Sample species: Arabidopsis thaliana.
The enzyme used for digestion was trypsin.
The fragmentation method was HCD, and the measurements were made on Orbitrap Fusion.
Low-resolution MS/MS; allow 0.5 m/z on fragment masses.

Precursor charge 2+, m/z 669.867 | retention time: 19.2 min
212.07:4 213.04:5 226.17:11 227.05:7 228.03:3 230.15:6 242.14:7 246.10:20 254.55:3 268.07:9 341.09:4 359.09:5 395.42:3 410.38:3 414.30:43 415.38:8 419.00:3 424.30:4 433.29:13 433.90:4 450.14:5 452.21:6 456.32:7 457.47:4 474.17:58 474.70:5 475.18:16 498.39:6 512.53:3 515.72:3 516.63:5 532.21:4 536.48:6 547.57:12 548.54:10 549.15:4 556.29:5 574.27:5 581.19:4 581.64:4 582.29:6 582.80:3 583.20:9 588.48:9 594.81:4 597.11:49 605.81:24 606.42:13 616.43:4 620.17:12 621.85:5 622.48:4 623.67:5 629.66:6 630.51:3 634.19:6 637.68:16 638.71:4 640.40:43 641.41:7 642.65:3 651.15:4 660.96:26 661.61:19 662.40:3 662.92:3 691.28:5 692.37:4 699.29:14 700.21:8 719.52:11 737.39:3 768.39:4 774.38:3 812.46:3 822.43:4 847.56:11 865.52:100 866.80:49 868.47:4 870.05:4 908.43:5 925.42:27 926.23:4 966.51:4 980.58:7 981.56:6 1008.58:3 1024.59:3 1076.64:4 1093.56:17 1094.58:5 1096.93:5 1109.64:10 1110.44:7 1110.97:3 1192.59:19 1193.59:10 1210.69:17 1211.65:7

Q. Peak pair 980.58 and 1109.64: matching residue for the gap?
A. Between the peaks lies a gap of 129.06, matching glutamate (E), for which the residue mass is 129.04.

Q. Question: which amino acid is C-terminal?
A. K, that is, lysine.

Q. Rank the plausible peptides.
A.
1. KTEDPKPEPAVK [99%]

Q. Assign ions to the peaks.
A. 865.52 = y8, 474.17 = b4, 597.11 = b11^2 or y11-H2O^2, 414.30 = y4, 640.40 = y6, 925.42 = b8, 660.96 = prec-H2O^2, 605.81 = y11^2, 246.10 = y2, 1192.59 = b11, 1093.56 = b10, 1210.69 = y11, 699.29 = b6, 433.29 = y8^2, 547.57 = b10^2, 847.56 = y8-H2O, 1109.64 = y10, 415.38 = y4+i, 700.21 = b6+i, 1211.65 = y11+i, 641.41 = y6+i, 980.58 = y9, 230.15 = b2, 908.43 = b8-NH3, 1094.58 = b10+i, 213.04 = b2-NH3, 926.23 = b8+i, 212.07 = b2-H2O

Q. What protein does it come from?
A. Protein REDUCED CHLOROPLAST COVERAGE 2 (REC2, F4JKH6), residues 604 to 615; the same sequence is also encoded elsewhere (other genes: 4).

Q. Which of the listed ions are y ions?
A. y2, y4, y6, y8, y9, y10 and y11.

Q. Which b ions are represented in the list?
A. b2, b4, b6, b8, b10 and b11.

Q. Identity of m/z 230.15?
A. Peak m/z 230.15 -> b2: the first 2 residues (KT), charge 1+.